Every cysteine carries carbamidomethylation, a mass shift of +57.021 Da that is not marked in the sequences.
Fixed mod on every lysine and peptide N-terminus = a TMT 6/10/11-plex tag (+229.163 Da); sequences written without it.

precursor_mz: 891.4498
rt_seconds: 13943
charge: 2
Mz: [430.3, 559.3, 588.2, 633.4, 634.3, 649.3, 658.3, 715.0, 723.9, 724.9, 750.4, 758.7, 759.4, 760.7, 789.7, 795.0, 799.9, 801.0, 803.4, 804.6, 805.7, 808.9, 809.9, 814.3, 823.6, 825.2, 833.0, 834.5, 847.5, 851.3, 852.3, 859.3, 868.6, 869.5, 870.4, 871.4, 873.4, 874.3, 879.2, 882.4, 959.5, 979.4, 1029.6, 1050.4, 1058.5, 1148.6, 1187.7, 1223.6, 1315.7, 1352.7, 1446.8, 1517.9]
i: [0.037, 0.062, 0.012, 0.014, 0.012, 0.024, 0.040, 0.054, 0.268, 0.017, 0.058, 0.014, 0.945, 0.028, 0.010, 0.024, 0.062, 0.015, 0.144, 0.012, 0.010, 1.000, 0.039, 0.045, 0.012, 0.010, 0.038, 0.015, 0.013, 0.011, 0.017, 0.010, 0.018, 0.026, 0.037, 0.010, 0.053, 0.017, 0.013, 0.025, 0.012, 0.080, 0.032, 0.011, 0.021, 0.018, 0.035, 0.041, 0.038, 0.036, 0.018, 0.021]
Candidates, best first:
* TVEPFPEGTQMAVF (90%)
Chemical formula: C79[13C]4H125N16[15N]O24S; Monoisotopic mass: 1780.8909 Da; Matched intensity: 23%; Precursor neutral mass: 1780.885 Da
Ion assignments: 979.4 -> y9, 1223.6 -> y11, 1352.7 -> y12, 430.3 -> b2, 559.3 -> b3, 803.4 -> b5, 1029.6 -> b7, 1187.7 -> b9, 1315.7 -> b10, 723.9 -> b11²⁺, 1517.9 -> b12, 1058.5 -> a8, 804.6 -> b5 M+1

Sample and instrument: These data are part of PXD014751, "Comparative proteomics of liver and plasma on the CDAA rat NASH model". Organism of origin: Rattus norvegicus. Experimental condition: strain: Han Wistar (RjHan:WI); time: 12 weeks on diet; diet: CDAA and CSAA animals mixed in one TMT plex. Enzymatic digestion was performed using trypsin. Instrument: Orbitrap Fusion Lumos (fragmentation by CID). Fragment m/z values are accurate only to about 0.5.